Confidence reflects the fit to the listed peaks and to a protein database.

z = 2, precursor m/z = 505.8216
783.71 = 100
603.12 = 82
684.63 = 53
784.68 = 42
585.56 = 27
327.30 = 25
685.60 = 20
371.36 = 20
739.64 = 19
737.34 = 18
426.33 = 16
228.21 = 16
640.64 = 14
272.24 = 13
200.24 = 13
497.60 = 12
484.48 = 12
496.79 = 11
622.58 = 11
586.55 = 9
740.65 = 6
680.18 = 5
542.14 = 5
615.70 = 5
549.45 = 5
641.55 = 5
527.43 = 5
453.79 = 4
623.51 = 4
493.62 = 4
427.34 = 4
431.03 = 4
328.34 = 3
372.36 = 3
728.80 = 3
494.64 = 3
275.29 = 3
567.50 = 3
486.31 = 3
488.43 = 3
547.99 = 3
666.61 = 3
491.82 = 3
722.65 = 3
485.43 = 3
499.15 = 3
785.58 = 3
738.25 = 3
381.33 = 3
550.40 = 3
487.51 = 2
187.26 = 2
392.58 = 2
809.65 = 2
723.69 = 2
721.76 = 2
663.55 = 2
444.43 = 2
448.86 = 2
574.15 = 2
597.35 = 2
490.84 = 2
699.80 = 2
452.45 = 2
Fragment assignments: y2 +PR at 272.24 | y3 +V at 371.36 | y4 +L at 484.48 | y5 +T at 585.56 | y6 +V at 684.63 | y7 +V at 783.71 | b2 +NI at 228.21 | b3 +V at 327.30 | b4 +V at 426.33 | b5 +T at 527.43 | b6 +L at 640.64 | b7 +V at 739.64 | y5-H2O at 567.50 | y6-H2O at 666.61 | b6-H2O at 622.58 | b7-NH3 at 722.65 | a2 at 200.24 | parent-H2O²⁺ at 496.79 | y3 isotope at 372.36 | b4 isotope at 427.34 | y4 isotope at 485.43 | y5 isotope at 586.55 | b6 isotope at 641.55 | y6 isotope at 685.60 | b7 isotope at 740.65 | y7 isotope at 784.68
Candidate: NIVVTLVPR (prob. 99%)
Bond coverage: 6 of 8
Order not shown by the fragments: N1-I2, P8-R9

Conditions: Species of origin: Selaginella moellendorffii. Conditions of this sample: run type: fraction series; material: green tissue; extract: native protein extract, size exclusion chromatography; fraction: SEC fraction 20. Digest: trypsin. Mass spectrometer: Orbitrap Fusion Lumos. Fragment masses are of low resolution, good to about 0.5 m/z.